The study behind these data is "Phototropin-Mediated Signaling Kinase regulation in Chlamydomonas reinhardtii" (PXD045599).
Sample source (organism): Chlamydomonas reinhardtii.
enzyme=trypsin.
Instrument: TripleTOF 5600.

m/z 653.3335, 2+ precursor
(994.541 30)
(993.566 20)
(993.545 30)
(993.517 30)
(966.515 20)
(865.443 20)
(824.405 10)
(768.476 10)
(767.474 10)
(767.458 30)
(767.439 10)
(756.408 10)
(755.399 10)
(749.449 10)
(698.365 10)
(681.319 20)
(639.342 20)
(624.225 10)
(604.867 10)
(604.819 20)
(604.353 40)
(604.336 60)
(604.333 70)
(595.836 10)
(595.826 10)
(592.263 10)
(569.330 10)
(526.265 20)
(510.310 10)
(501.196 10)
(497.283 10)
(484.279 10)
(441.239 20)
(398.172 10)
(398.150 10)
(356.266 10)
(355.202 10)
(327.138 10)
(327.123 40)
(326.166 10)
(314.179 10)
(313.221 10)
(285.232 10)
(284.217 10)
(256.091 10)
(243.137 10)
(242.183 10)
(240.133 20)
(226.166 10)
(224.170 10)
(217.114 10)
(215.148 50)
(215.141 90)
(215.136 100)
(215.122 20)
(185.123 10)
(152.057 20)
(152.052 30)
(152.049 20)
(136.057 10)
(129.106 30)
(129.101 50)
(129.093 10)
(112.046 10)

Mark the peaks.
215.14 → y(2) +PV
441.24 → y(4) +PE
569.33 → y(5) +K
698.37 → y(6) +E
755.40 → y(7) +G
242.18 → b(2) +KL
313.22 → b(3) +A
326.17 → y(3)-H2O
824.41 → y(8)-H3PO4
510.31 → b(6)-H3PO4
639.34 → b(7)-H3PO4
767.44 → b(8)-H3PO4
993.55 → b(10)-H3PO4
285.23 → a(3)
604.34 → precursor-H3PO4²⁺
994.54 → b(10)-H3PO4+i

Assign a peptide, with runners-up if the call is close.
KLAAS(ph)GEKPEPV
Estimated probability: 99%